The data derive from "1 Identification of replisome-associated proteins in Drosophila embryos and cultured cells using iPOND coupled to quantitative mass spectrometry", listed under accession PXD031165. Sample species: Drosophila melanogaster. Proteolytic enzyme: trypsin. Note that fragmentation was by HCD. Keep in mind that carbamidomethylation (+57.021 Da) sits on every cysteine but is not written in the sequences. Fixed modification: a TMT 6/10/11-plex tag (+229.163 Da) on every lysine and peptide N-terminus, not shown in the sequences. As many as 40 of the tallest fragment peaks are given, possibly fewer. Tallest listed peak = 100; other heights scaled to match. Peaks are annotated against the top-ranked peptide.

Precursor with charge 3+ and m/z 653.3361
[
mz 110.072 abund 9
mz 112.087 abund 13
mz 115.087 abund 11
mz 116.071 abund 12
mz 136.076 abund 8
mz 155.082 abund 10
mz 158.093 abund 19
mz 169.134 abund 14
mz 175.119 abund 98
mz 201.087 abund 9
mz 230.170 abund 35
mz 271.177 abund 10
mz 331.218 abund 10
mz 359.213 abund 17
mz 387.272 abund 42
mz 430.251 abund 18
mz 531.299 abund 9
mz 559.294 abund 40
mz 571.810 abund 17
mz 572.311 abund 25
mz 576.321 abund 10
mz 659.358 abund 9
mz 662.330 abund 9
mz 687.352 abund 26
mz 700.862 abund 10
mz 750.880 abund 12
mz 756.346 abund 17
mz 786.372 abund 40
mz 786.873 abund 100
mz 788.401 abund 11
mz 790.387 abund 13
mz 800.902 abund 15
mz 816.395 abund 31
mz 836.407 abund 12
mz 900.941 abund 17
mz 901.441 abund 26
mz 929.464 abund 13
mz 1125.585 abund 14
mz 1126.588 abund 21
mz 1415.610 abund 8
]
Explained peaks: R-NH3 immonium = 112.087, y1-NH3 = 158.093, y1 = 175.119, internal AE = 201.087, whole tag = 230.170, y2-NH3 = 271.177, a1 = 331.218, b1 = 359.213, y3 = 387.272, b2 = 430.251, a3 = 531.299, b3 = 559.294, y9++ = 571.810, a4 = 659.358, y5 = 662.330, b4 = 687.352, internal PVRQCD = 756.346, b11++ = 786.372, a5 = 788.401, y6 = 790.387, b5 = 816.395, y7-NH3 = 929.464, y9-NH3 = 1125.585
Sequence: EAEQEPVRQCDVIR
How sure: 0.99
Modified residues: only the fixed ones; Chemical formula: C78[13C]4H137N24[15N]O28S; Theoretical neutral mass: 1956.9890 Da; Bond coverage: 9 of 13; From protein: Drosophila dodeca-satellite protein 1 (Dp1, Q9U982); Location: 960-973